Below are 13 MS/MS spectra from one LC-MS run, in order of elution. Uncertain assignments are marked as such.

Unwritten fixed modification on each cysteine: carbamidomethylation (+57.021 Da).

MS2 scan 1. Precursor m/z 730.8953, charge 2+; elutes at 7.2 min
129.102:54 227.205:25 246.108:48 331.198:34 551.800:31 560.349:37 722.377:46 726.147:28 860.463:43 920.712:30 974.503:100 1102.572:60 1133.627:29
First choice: TSGLKNANDSLKGR
Reliability: 90%
Runners-up: none close
Calculated mass: 1459.7743 Da
Share of listed intensity explained: 54%
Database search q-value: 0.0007
From protein: Small ribosomal subunit protein eS1 (RPS1, A0A1L9UAU6)
Location: 51-64
Protein's organism: Aspergillus brasiliensis
Observed mass: 1459.776 Da
Explained peaks: y5 = 560.349, y8 = 860.463, y9 = 974.503, y10++ = 551.800, b3 = 246.108, precursor-NH3++ = 722.377

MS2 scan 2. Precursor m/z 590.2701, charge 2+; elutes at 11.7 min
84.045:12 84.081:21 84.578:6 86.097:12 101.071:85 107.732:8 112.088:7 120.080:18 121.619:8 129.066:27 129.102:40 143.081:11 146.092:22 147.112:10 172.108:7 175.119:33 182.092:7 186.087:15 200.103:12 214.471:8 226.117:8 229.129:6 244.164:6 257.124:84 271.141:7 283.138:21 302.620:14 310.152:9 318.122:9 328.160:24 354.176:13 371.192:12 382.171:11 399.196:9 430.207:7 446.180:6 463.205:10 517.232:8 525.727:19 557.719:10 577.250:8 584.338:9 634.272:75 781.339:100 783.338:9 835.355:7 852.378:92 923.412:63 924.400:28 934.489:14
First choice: AGQAAFGNQCR
Reliability: 99%
Runners-up: none close
Calculated mass: 1178.5251 Da
Share of listed intensity explained: 70%
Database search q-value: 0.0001
From protein: Large ribosomal subunit protein uL4 (ASPBRDRAFT_45745, A0A1L9UCZ0)
Location: 44-54
Protein's organism: Aspergillus brasiliensis
Observed mass: 1178.526 Da
Explained peaks: y1 = 175.119, y3 = 463.205, y4 = 577.250, y5 = 634.272, y6 = 781.339, y7 = 852.378, y8 = 923.412, b2 = 129.066, b3 = 257.124, b4 = 328.160, b5 = 399.196, y2-NH3 = 318.122, y3-NH3 = 446.180, y7-NH3 = 835.355, b4-H2O = 310.152, b5-NH3 = 382.171, a2 = 101.071, a3 = 229.129, int AA = 143.081, int QA-CO = 172.108, int GQ = 186.087, int QA = 200.103, int QAA = 271.141, Q-NH3 immonium = 84.045, R-NH3 immonium = 112.088, F immonium = 120.080

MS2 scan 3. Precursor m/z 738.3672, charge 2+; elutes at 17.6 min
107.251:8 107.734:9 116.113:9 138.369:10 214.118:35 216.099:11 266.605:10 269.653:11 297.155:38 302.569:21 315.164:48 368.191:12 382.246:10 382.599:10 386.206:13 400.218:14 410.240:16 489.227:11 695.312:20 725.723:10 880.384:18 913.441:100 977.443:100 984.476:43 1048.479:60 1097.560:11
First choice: VNTIAPNAGTNM(+15.99)TR
Reliability: 90%
Runners-up: none close
Calculated mass: 1474.7198 Da
Share of listed intensity explained: 80%
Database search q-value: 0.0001
From protein: Peroxisomal hydratase-dehydrogenase-epimerase (ASPBRDRAFT_36029, A0A1L9UYQ0)
Location: 482-495
Protein's organism: Aspergillus brasiliensis
Observed mass: 1474.720 Da
Explained peaks: y6 = 695.312, y8 = 880.384, y9 = 977.443, y9++ = 489.227, y10 = 1048.479, b2 = 214.118, b3 = 315.164, y9-CH4SO = 913.441, y10-CH4SO = 984.476, y11-CH4SO = 1097.560, b3-H2O = 297.155, b4-H2O = 410.240, int NT = 216.099, int NTIA = 400.218

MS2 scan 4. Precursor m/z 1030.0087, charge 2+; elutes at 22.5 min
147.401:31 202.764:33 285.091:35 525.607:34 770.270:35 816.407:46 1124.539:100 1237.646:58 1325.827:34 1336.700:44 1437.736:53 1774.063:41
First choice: TSGNYVTVIGHNPEEGKTR
Reliability: 90%
Runners-up: none close
Calculated mass: 2058.0130 Da
Share of listed intensity explained: 55%
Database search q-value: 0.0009
From protein: Uncharacterized protein (ASPBRDRAFT_159519, A0A1L9UAI3)
Location: 129-147
Protein's organism: Aspergillus brasiliensis
Observed mass: 2058.003 Da
Explained peaks: y7 = 816.407, y10 = 1124.539, y11 = 1237.646, y12 = 1336.700, y13 = 1437.736

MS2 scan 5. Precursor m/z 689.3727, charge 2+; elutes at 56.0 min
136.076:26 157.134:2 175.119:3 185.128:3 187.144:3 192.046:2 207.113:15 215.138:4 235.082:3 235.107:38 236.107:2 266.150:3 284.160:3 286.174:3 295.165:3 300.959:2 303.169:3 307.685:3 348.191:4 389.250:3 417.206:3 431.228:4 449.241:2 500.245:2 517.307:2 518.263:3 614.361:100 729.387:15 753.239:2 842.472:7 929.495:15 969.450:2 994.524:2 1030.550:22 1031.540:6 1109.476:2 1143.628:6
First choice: YALTSIDPGATIR
Reliability: 99%
Runners-up: none close
Calculated mass: 1376.7300 Da
Share of listed intensity explained: 87%
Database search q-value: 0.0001
From protein: Xylulose 5-phosphate/Fructose 6-phosphate phosphoketolase N-terminal domain-containing protein (ASPBRDRAFT_137379, A0A1L9U589)
Location: 399-411
Protein's organism: Aspergillus brasiliensis
Observed mass: 1376.731 Da
Explained peaks: y1 = 175.119, y3 = 389.250, y5 = 517.307, y6 = 614.361, y6++ = 307.685, y7 = 729.387, y8 = 842.472, y9 = 929.495, y10 = 1030.550, y11 = 1143.628, b2 = 235.107, b3 = 348.191, b4 = 449.241, b4-H2O = 431.228, b5-H2O = 518.263, a2 = 207.113, int AL-CO = 157.134, int AL = 185.128, int LT-CO = 187.144, int LT = 215.138, int ALT = 286.174, Y immonium = 136.076

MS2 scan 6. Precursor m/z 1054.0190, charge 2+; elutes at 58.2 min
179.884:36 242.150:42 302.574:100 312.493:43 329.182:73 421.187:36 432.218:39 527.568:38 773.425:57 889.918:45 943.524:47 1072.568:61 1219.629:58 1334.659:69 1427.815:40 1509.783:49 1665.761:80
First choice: SIQLSDEDFEAVNKVAEGR
Reliability: 90%
Runners-up: none close
Calculated mass: 2106.0229 Da
Share of listed intensity explained: 63%
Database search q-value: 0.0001
From protein: D-xylose reductase [NAD(P)H] (ASPBRDRAFT_40027, A0A1L9USV6)
Location: 281-299
Protein's organism: Aspergillus brasiliensis
Observed mass: 2106.023 Da
Explained peaks: y4 = 432.218, y7 = 773.425, y9 = 943.524, y10 = 1072.568, y11 = 1219.629, y12 = 1334.659, y15 = 1665.761, y16++ = 889.918, b3 = 329.182, int IQ = 242.150

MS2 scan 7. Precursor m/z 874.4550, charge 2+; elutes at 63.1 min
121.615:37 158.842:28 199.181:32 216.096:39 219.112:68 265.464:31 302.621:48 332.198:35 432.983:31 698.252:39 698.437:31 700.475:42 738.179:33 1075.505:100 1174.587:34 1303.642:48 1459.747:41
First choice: AFLIEVSGGLNESNAAR
Reliability: 90%
Runners-up: none close
Calculated mass: 1746.8901 Da
Share of listed intensity explained: 40%
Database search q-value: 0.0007
From protein: Nicotinate-nucleotide pyrophosphorylase [carboxylating] (ASPBRDRAFT_114727, A0A1L9V376)
Location: 271-287
Protein's organism: Aspergillus brasiliensis
Observed mass: 1746.895 Da
Explained peaks: y11 = 1075.505, y12 = 1174.587, y13 = 1303.642, b2 = 219.112, b3 = 332.198

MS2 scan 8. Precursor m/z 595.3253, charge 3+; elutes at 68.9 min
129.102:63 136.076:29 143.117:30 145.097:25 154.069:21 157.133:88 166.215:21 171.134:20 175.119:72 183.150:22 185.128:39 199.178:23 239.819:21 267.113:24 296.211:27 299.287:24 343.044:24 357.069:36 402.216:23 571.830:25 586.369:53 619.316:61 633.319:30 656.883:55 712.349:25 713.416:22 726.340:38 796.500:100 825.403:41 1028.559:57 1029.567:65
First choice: KLEDPEFEPLAQLVR
Reliability: 90%
Runners-up: none close
Calculated mass: 1782.9516 Da
Share of listed intensity explained: 21%
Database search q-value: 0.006
From protein: GYF domain-containing protein (ASPBRDRAFT_170594, A0A1L9UY81)
Location: 780-794
Protein's organism: Aspergillus brasiliensis
Observed mass: 1782.954 Da
Explained peaks: y1 = 175.119, y5 = 586.369, y7 = 796.500, b6 = 712.349

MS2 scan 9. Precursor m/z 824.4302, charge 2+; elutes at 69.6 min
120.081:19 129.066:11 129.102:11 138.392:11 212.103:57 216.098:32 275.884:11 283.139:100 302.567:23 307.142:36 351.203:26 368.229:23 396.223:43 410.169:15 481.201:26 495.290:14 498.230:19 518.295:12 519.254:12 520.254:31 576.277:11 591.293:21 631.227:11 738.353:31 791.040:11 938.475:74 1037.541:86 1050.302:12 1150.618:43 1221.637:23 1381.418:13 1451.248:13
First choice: TNPNAIVLSFANVCK
Reliability: 99%
Runners-up: none close
Calculated mass: 1646.8450 Da
Share of listed intensity explained: 75%
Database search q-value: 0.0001
From protein: ATP synthase subunit gamma (ASPBRDRAFT_52976, A0A1L9UTK2)
Location: 142-156
Protein's organism: Aspergillus brasiliensis
Observed mass: 1646.846 Da
Explained peaks: y2 = 307.142, y4 = 520.254, y5 = 591.293, y6 = 738.353, y8 = 938.475, y9 = 1037.541, y10 = 1150.618, b2 = 216.098, b5 = 498.230, y1-H2O = 129.102, b4-NH3 = 410.169, b5-NH3 = 481.201, int NP = 212.103, int PNA = 283.139, int PNAI = 396.223, int PNAIV = 495.290, F immonium = 120.081

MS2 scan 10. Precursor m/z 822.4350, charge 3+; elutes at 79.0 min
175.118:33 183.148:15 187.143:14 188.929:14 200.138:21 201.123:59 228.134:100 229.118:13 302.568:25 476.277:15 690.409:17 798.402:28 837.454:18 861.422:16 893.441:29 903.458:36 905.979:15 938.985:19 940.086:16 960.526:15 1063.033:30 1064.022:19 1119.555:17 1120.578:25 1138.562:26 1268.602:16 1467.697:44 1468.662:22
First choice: INITFAPIKAEEGDEFTLTLSR
Reliability: 90%
Runners-up: none close
Calculated mass: 2464.2850 Da
Share of listed intensity explained: 63%
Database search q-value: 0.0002
From protein: ubiquitinyl hydrolase 1 (ASPBRDRAFT_157239, A0A1L9UCI2)
Location: 809-830
Protein's organism: Aspergillus brasiliensis
Observed mass: 2464.283 Da
Explained peaks: y1 = 175.118, y4 = 476.277, y6 = 690.409, y10 = 1138.562, y13 = 1467.697, y14++ = 798.402, y16++ = 903.458, y19++ = 1063.033, b2 = 228.134, b17++ = 938.985, y10-H2O = 1120.578, a2 = 200.138, int LS = 201.123

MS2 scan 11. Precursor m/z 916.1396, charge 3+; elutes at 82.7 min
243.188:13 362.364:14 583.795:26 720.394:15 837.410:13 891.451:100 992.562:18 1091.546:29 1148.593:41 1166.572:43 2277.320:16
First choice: ALWEHLSTIDVFSVGSIPYQVAGEK
Reliability: 60%
Runners-up: none close
Observed mass: 2745.397 Da
Explained peaks: y8 = 891.451, y10 = 1091.546, y11 = 1148.593, b7 = 837.410, b10 = 1166.572, b10++ = 583.795

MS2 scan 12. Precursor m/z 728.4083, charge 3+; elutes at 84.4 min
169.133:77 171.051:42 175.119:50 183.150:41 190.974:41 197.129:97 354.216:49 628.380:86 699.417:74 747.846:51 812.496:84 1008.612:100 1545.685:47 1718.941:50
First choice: STIDFNISSPLPVIASGLPVR
Reliability: 90%
Runners-up: none close
Calculated mass: 2182.1998 Da
Share of listed intensity explained: 69%
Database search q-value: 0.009
From protein: Leukotriene A(4) hydrolase (ASPBRDRAFT_200201, A0A1L9U763)
Location: 205-225
Protein's organism: Aspergillus brasiliensis
Observed mass: 2182.203 Da
Explained peaks: y1 = 175.119, y6 = 628.380, y7 = 699.417, y8 = 812.496, y10 = 1008.612, y3-NH3 = 354.216, int PV-CO = 169.133, int PV = 197.129

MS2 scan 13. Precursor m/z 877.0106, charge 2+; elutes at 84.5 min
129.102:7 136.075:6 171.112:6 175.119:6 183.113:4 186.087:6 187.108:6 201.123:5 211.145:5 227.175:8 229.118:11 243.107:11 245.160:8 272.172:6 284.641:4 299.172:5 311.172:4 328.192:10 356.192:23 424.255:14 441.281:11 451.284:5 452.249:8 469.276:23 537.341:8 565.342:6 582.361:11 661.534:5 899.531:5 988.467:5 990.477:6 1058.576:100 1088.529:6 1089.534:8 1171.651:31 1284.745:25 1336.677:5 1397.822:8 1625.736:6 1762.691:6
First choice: LGGQIILPATFAWIPR
Reliability: 90%
Runners-up: none close
Calculated mass: 1752.0087 Da
Share of listed intensity explained: 66%
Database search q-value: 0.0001
From protein: Importin N-terminal domain-containing protein (ASPBRDRAFT_56481, A0A1L9UGB0)
Location: 362-377
Protein's organism: Aspergillus brasiliensis
Observed mass: 1752.007 Da
Explained peaks: y1 = 175.119, y2 = 272.172, y9 = 1058.576, y10 = 1171.651, y11 = 1284.745, y12 = 1397.822, b2 = 171.112, b4 = 356.192, b5 = 469.276, b6 = 582.361, b5-NH3 = 452.249, a5 = 441.281, int GQ = 186.087, int LP = 211.145, int II = 227.175, int GGQ = 243.107, int GQI = 299.172

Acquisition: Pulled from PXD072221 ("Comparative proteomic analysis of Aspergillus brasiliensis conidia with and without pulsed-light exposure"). Species: Aspergillus brasiliensis CBS 101740. Recorded for this sample: strain: CBS 101740; material: conidia; treatment: pulsed light; dose: 1.24 J/cm2. The peptides result from digestion with trypsin. The experiment used Q Exactive HF as its mass spectrometer.